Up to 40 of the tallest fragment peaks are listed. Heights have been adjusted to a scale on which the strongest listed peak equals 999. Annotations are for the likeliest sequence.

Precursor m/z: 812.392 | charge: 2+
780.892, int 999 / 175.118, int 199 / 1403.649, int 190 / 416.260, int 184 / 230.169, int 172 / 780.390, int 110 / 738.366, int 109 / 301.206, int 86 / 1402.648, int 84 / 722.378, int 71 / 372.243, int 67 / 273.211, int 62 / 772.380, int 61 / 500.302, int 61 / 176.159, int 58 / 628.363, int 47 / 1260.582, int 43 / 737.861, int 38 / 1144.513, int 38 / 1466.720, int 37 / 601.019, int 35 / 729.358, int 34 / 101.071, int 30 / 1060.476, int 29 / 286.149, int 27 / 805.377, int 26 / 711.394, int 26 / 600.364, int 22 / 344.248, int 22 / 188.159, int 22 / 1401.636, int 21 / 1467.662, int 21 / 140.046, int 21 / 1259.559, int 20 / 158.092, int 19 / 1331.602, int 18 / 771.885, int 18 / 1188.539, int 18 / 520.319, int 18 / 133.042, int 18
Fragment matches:
  101.071 imm Q
  133.042 imm C(cam)
  158.092 y1-NH3
  175.118 y1
  230.169 tag ion
  273.211 a1
  286.149 y2-NH3
  301.206 b1
  344.248 a2
  372.243 b2
  416.260 y3
  500.302 b3
  600.364 a4
  628.363 b4
  711.394 b5-CH4SO
  780.390 p-CH4SO++
  1060.476 y9-CH4SO
  1188.539 y10-CH4SO
Plausible peptides:
- (tmt)-AAQQM(ox)C(cam)ASDLQR | 99%
Molecular formula: C61[13C]4H111N20[15N]O23S2; Backbone bonds with an ion: 6 of 11; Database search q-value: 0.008; Source protein: Golgi apparatus protein 1 (NEMVEDRAFT_v1g81294, A7RHA9); Residues: 64-75; Protein's organism: Nematostella vectensis; Precursor neutral mass: 1622.769 Da; Order taken from the database: M5-D9, L10-Q11

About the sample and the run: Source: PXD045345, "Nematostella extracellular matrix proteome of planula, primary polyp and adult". Sample source (organism): Nematostella vectensis. Proteins were digested with trypsin. Instrument = Q Exactive.